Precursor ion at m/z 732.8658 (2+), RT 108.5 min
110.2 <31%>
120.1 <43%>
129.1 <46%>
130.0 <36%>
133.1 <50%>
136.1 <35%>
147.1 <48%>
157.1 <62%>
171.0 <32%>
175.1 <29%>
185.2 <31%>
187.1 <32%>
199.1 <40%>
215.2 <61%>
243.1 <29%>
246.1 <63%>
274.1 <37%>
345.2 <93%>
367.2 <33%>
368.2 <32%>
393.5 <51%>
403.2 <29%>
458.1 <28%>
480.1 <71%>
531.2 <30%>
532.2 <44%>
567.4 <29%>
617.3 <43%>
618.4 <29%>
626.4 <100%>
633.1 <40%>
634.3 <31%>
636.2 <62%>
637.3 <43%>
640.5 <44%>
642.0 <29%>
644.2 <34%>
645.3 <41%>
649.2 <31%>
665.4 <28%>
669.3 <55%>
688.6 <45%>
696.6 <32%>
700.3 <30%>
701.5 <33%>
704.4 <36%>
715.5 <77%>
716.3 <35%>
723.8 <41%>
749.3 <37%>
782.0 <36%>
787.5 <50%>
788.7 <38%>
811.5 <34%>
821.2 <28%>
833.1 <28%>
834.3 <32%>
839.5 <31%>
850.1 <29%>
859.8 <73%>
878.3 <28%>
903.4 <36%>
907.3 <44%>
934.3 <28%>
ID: AIC[Carbamidomethyl]IEEIGVWM[Oxidation]K
Confidence: 99%
Mods: carbamidomethylation on C3 and oxidation on M11
Formula: C65H105N15O19S2
Calculated monoisotopic mass: 1463.7153 Da
Intensity explained: 21%
Bond coverage: 8 of 11
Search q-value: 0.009
Protein: Cohesin subunit SA-1 (Stag1, Q9D3E6)
Order not shown by the fragments: A1-I2, G8-V9, W10-M11
Peak assignments:
  129.1 y1-H2O
  147.1 y1
  157.1 a2
  185.2 b2
  345.2 b3
  458.1 b4
  480.1 y3
  636.2 y5
  723.8 prec-H2O(2+)
  749.3 y6
  878.3 y7

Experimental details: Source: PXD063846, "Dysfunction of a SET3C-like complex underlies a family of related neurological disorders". Organism(s): Mus musculus. Recorded for this sample: material: cells; treatment: bait: wild-type EGFP-ANKRD11. The digestion used trypsin. The peptide ions were fragmented by HCD. MS2 resolution: low (0.5 m/z tolerance).